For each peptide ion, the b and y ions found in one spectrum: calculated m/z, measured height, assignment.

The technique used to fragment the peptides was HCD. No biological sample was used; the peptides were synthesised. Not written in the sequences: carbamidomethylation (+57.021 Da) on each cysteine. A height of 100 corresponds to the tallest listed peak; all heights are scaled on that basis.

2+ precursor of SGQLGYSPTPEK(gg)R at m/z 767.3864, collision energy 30
145.061 (Intensität 5) "b(2)"
175.119 (Intensität 5) "y(1)"
273.119 (Intensität 43) "b(3)"
386.203 (Intensität 11) "b(4)"
417.257 (Intensität 8) "y(2)"
421.230 (Intensität 5) "y(6)++"
443.225 (Intensität 11) "b(5)"
464.746 (Intensität 3) "y(7)++"
546.278 (Intensität 2) "y(8)++"
574.788 (Intensität 2) "y(9)++"
606.288 (Intensität 12) "b(6)"
631.330 (Intensität 10) "y(10)++"
643.352 (Intensität 27) "y(4)"
693.320 (Intensität 10) "b(7)"
695.360 (Intensität 2) "y(11)++"
744.400 (Intensität 4) "y(5)"
841.453 (Intensität 100) "y(6)"
891.421 (Intensität 3) "b(9)"
928.485 (Intensität 92) "y(7)"
1091.548 (Intensität 35) "y(8)"
1148.569 (Intensität 76) "y(9)"
1261.654 (Intensität 18) "y(10)"

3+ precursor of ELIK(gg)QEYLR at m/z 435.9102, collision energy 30
175.119 (Intensität 44) "y(1)"
226.137 (Intensität 3) "y(3)++"
243.134 (Intensität 15) "b(2)"
288.203 (Intensität 42) "y(2)"
451.266 (Intensität 100) "y(3)"
475.756 (Intensität 34) "y(6)++"
532.298 (Intensität 14) "y(7)++"
580.309 (Intensität 97) "y(4)"
598.356 (Intensität 3) "b(4)"
708.367 (Intensität 67) "y(5)"
950.505 (Intensität 9) "y(6)"

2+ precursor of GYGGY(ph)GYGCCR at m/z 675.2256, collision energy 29
175.119 (Intensität 10) "y(1)"
221.092 (Intensität 22) "b(2)"
278.114 (Intensität 14) "b(3)"
335.150 (Intensität 16) "y(2)"
495.180 (Intensität 16) "y(3)"
536.672 (Intensität 23) "y(8)++"
552.202 (Intensität 87) "y(4)"
565.183 (Intensität 94) "y(9)++"
578.165 (Intensität 21) "b(5)"
635.186 (Intensität 6) "b(6)"
646.715 (Intensität 22) "y(10)++"
715.265 (Intensität 29) "y(5)"
772.286 (Intensität 100) "y(6)"
798.249 (Intensität 2) "b(7)"
1015.316 (Intensität 25) "y(7)"
1072.338 (Intensität 33) "y(8)"
1129.359 (Intensität 84) "y(9)"

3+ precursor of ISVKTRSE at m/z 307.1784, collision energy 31
148.060 (Intensität 1) "y(1)"
201.123 (Intensität 1) "b(2)"
235.092 (Intensität 2) "y(2)"
310.672 (Intensität 23) "y(5)++"
360.206 (Intensität 7) "y(6)++"
391.194 (Intensität 6) "y(3)"
403.722 (Intensität 14) "y(7)++"
492.241 (Intensität 66) "y(4)"
620.336 (Intensität 100) "y(5)"
719.405 (Intensität 3) "y(6)"

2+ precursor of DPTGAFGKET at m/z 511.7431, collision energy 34
120.066 (Intensität 47) "y(1)"
213.087 (Intensität 100) "b(2)"
249.108 (Intensität 9) "y(2)"
291.150 (Intensität 7) "y(5)++"
314.135 (Intensität 59) "b(3)"
326.669 (Intensität 3) "y(6)++"
355.179 (Intensität 2) "y(7)++"
371.156 (Intensität 19) "b(4)"
377.203 (Intensität 27) "y(3)"
387.693 (Intensität 6) "b(8)++"
405.703 (Intensität 3) "y(8)++"
434.225 (Intensität 54) "y(4)"
442.193 (Intensität 27) "b(5)"
452.214 (Intensität 3) "b(9)++"
454.230 (Intensität 26) "y(9)++"
581.293 (Intensität 38) "y(5)"
589.262 (Intensität 7) "b(6)"
646.283 (Intensität 4) "b(7)"
652.330 (Intensität 15) "y(6)"
709.352 (Intensität 43) "y(7)"
774.378 (Intensität 3) "b(8)"
810.399 (Intensität 27) "y(8)"
903.421 (Intensität 3) "b(9)"

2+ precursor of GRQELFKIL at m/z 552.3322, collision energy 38
132.102 (Intensität 8) "y(1)"
214.130 (Intensität 8) "b(2)"
245.186 (Intensität 17) "y(2)"
342.188 (Intensität 2) "b(3)"
373.281 (Intensität 6) "y(3)"
471.231 (Intensität 43) "b(4)"
486.785 (Intensität 30) "b(8)++"
584.315 (Intensität 59) "b(5)"
731.383 (Intensität 100) "b(6)"
859.478 (Intensität 78) "b(7)"

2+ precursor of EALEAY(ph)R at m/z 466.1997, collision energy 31
175.119 (Intensität 13) "y(1)"
201.087 (Intensität 22) "b(2)"
314.171 (Intensität 4) "b(3)"
366.160 (Intensität 5) "y(5)++"
418.149 (Intensität 23) "y(2)"
489.186 (Intensität 100) "y(3)"
618.228 (Intensität 59) "y(4)"
731.312 (Intensität 45) "y(5)"
802.349 (Intensität 5) "y(6)"

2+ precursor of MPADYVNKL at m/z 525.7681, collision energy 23
132.102 (Intensität 6) "y(1)"
229.101 (Intensität 7) "b(2)"
260.197 (Intensität 5) "y(2)"
300.138 (Intensität 8) "b(3)"
374.240 (Intensität 5) "y(3)"
411.721 (Intensität 1) "y(7)++"
415.165 (Intensität 7) "b(4)"
460.248 (Intensität 100) "y(8)++"
473.308 (Intensität 3) "y(4)"
578.228 (Intensität 5) "b(5)"
636.372 (Intensität 8) "y(5)"
677.296 (Intensität 9) "b(6)"
751.398 (Intensität 12) "y(6)"
791.339 (Intensität 9) "b(7)"
822.436 (Intensität 27) "y(7)"
919.488 (Intensität 59) "y(8)"

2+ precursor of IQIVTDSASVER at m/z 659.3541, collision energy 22
175.119 (Intensität 2) "y(1)"
242.150 (Intensität 100) "b(2)"
304.162 (Intensität 3) "y(2)"
355.234 (Intensität 44) "b(3)"
403.230 (Intensität 2) "y(3)"
454.302 (Intensität 16) "b(4)"
490.262 (Intensität 5) "y(4)"
538.783 (Intensität 4) "y(10)++"
555.350 (Intensität 3) "b(5)"
561.299 (Intensität 4) "y(5)"
602.812 (Intensität 8) "y(11)++"
648.331 (Intensität 7) "y(6)"
670.377 (Intensität 2) "b(6)"
763.358 (Intensität 10) "y(7)"
828.446 (Intensität 1) "b(8)"
864.406 (Intensität 35) "y(8)"
963.474 (Intensität 33) "y(9)"
1076.558 (Intensität 49) "y(10)"

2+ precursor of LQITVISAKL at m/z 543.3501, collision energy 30
132.102 (Intensität 2) "y(1)"
242.150 (Intensität 100) "b(2)"
260.197 (Intensität 14) "y(2)"
331.234 (Intensität 6) "y(3)"
355.234 (Intensität 10) "b(3)"
418.266 (Intensität 19) "y(4)"
456.282 (Intensität 4) "b(4)"
477.803 (Intensität 11) "b(9)++"
486.808 (Intensität 2) "y(9)++"
531.350 (Intensität 18) "y(5)"
555.350 (Intensität 2) "b(5)"
630.419 (Intensität 9) "y(6)"
731.466 (Intensität 42) "y(7)"
844.550 (Intensität 75) "y(8)"
972.609 (Intensität 4) "y(9)"

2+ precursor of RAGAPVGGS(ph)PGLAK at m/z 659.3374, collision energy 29
147.113 (Intensität 23) "y(1)"
218.150 (Intensität 37) "y(2)"
228.146 (Intensität 3) "b(2)"
331.234 (Intensität 7) "y(3)"
356.204 (Intensität 9) "b(4)"
485.308 (Intensität 100) "y(5)"
494.224 (Intensität 5) "b(11)++"
550.766 (Intensität 4) "b(12)++"
552.325 (Intensität 9) "b(6)"
609.347 (Intensität 3) "b(7)"
666.368 (Intensität 4) "b(8)"
766.349 (Intensität 4) "y(8)"
833.367 (Intensität 8) "b(9)"
962.471 (Intensität 6) "y(10)"
987.441 (Intensität 9) "b(11)"
1100.525 (Intensität 22) "b(12)"
1171.562 (Intensität 19) "b(13)"